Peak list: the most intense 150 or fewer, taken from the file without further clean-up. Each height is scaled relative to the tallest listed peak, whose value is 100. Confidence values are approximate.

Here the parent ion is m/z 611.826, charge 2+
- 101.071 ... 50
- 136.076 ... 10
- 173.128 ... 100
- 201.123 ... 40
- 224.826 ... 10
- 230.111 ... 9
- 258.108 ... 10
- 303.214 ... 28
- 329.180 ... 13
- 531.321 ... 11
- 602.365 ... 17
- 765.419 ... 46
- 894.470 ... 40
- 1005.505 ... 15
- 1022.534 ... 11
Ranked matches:
- SLQEYALDRK: secure, 99%
PTMs: none
Chemical formula: C53H87N15O18
Theoretical neutral mass: 1221.6354 Da
Matched intensity: 97%
Cleavages seen: 6 of 9
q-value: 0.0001
Neutral mass: 1221.637 Da
Stretches of unproven order: S1-L2, L7-D8, R9-K10
Assigned peaks:
imm(Q) 101.071
imm(Y) 136.076
a2 173.128
b2 201.123
QE-CO internal 230.111
QE internal 258.108
y2 303.214
b3 329.180
y4 531.321
y5 602.365
y6 765.419
y7 894.470
y8-NH3 1005.505
y8 1022.534

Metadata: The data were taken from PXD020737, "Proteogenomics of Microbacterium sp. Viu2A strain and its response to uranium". The biological source of the sample is Microbacterium sp. Recorded for this sample: strain: Viu2A. Enzyme used for proteolysis: trypsin. Analysis was carried out on Q Exactive HF.